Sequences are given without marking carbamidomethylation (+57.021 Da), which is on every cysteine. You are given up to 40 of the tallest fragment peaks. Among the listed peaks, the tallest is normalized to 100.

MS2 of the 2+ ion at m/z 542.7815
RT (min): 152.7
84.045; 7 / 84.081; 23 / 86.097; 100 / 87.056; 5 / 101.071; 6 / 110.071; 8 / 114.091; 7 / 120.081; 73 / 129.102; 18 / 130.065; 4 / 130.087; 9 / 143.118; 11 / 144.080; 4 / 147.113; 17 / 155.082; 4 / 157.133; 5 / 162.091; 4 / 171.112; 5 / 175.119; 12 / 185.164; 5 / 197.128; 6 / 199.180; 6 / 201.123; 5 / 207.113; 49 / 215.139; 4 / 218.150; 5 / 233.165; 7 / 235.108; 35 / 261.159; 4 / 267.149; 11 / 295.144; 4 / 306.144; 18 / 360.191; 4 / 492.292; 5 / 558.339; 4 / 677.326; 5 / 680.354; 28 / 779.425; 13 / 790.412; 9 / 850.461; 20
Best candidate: SFAVGMFLGR
Confidence: 99%
Precursor error: -4.7 ppm
Intensity explained: 67%
Bonds covered: 5 of 9
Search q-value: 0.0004
Observed mass: 1083.548 Da
Ion assignments: 86.097 -> L/I immonium, 120.081 -> F immonium, 143.118 -> int AV-CO, 171.112 -> int AV, 175.119 -> y1, 207.113 -> a2, 233.165 -> int FL-CO, 235.108 -> b2, 261.159 -> int FL, 306.144 -> b3, 492.292 -> y4, 680.354 -> y6, 779.425 -> y7, 850.461 -> y8

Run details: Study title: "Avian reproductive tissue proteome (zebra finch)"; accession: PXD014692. Taxon: Taeniopygia guttata. The study characterises the germline-restricted chromosome (GRC) of the zebra finch and tests whether GRC-linked gene paralogs are translated. Testes from seven males and ovaries from two females were analysed by gel-fractionated shotgun proteomics, searching for peptides specific to GRC-linked versus autosomal paralogs. Experimental condition: run type: fraction series; extract: RIPA buffer protein extract, SDS-PAGE in-gel tryptic digest. Enzyme used for proteolysis: trypsin. The spectra come from Q Exactive, and fragmentation was by HCD.